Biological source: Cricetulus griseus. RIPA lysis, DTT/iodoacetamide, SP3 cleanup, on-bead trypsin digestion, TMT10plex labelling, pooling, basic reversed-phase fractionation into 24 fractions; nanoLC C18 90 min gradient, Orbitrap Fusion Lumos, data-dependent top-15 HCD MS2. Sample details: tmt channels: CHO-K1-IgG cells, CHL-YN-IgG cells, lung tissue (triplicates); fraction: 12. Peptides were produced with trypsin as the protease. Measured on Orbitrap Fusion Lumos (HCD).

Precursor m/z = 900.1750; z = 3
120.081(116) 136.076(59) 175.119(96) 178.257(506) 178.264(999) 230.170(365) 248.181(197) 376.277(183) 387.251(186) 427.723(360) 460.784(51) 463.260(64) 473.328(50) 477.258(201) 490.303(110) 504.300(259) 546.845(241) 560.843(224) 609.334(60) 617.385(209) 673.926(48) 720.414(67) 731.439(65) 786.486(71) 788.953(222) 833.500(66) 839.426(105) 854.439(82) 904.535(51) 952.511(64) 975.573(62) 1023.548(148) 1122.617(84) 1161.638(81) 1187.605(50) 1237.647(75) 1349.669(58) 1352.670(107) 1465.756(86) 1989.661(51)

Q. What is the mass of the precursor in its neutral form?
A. Subtract 1.00728 from the m/z and multiply the result by 3: 2697.503 Da.

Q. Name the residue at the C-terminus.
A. It is arginine (R).

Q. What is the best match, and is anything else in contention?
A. (tmt)-AK(tmt)DFSLILDDVAITELSFSR
Match confidence: confident

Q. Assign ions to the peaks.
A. 120.081 immonium F, 175.119 y1+, 230.170 cleaved tag, 387.251 b3++, 460.784 b4++, 504.300 b5++, 560.843 b6++, 609.334 y5+, 617.385 b7++, 673.926 b8++, 731.439 b9++, 788.953 b10++, 839.426 y7+, 952.511 y8+, 1023.548 y9+, 1122.617 y10+, 1237.647 y11+, 1352.670 y12+, 1465.756 y13+